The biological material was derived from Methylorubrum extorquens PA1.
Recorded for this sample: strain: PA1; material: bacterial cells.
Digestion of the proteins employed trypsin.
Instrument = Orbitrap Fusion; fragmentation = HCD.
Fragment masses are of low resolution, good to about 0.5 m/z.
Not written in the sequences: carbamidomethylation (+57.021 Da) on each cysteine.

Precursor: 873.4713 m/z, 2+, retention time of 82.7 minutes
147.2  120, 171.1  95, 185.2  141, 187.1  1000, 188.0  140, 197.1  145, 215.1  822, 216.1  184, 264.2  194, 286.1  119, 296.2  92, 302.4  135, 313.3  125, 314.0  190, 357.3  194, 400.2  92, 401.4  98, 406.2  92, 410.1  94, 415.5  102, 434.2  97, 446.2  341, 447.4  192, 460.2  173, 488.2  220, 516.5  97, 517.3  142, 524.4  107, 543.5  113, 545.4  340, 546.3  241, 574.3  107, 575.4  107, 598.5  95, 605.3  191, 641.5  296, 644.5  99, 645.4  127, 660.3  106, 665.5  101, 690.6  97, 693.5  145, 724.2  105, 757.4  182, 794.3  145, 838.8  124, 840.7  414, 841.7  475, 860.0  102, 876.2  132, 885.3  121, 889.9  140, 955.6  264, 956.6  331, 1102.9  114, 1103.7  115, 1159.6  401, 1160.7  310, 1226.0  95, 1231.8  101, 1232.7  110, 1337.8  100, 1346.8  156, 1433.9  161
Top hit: TLVSDAGFDPVVVGELK - very strong, 99%
Mods: none
Chemical formula: C79H128N18O26
Matched intensity: 41%
Backbone bonds with an ion: 9 of 16
Peaks accounted for:
* 147.2 = y1+
* 446.2 = y4+
* 545.4 = y5+
* 840.7 = y8+
* 955.6 = y9+
* 1159.6 = y11+
* 215.1 = b2+
* 314.0 = b3+
* 401.4 = b4+
* 197.1 = b2-H2O+
* 296.2 = b3-H2O+
* 187.1 = a2+
* 286.1 = a3+
* 488.2 = a5+
* 1160.7 = y11+ iso1